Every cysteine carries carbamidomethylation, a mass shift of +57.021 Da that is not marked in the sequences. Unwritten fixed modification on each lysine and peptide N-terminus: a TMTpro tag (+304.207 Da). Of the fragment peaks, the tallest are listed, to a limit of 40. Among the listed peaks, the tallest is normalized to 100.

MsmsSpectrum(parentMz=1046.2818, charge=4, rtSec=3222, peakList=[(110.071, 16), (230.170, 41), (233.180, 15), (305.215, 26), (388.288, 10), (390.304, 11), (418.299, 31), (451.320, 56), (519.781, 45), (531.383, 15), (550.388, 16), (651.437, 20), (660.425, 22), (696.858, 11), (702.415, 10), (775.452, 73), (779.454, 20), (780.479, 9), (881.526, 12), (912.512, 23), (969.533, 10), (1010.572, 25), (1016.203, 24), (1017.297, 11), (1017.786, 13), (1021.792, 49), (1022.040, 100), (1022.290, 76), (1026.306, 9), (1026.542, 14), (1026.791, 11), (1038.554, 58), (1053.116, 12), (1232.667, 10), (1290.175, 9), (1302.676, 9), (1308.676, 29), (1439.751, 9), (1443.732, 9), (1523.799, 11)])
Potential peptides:
- ILEDHGS(+79.97)PAGEIDDEDKDKDETETVK [99%]
Molecular formula: C151[13C]28H290N35[15N]8O67P | Precursor error: -1.6 ppm | Intensity explained: 83% | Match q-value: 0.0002 | Neutral mass: 4181.098 Da | Residues the ladder does not order: P8-A9, G10-I12, D14-D16, K17-D18, K19-D20
Identified fragments: 1022.040 is p-H3PO4++++ isotope, 1022.290 is p-H3PO4++++ 2nd isotope, 775.452 is b4, 1038.554 is b7-H3PO4, 451.320 is y1, 1021.792 is p-H3PO4++++, 519.781 is b7-H3PO4++, 418.299 is b1, 305.215 is tag ion, 1010.572 is y6, 1016.203 is y19+++, 912.512 is b5, 660.425 is b3, 651.437 is y3, 779.454 is y8++, 110.071 is imm. H, 550.388 is y2, 531.383 is b2, 881.526 is y5, 1053.116 is y10++, 1523.799 is y19++, 390.304 is a1, 696.858 is b11-H3PO4++, 969.533 is b6, 702.415 is y10+++, 1232.667 is y13++, 1439.751 is y17++, 780.479 is y4, 1290.175 is y14++

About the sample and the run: Organism(s): Homo sapiens. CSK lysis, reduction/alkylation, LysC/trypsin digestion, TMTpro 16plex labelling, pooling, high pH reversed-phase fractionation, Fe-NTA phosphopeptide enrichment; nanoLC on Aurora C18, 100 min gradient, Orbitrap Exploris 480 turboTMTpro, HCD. Recorded for this sample: strain: HEC-50B; material: cells; time: 12 days culture; extract: phosphopeptides (Fe-NTA enrichment); mixed conditions: wild type and MAPK14 knockout, 2D monolayer and 3D spheroid; fraction: 4. The peptides come from proteins digested with trypsin. Data were collected with HCD fragmentation on Orbitrap Exploris 480.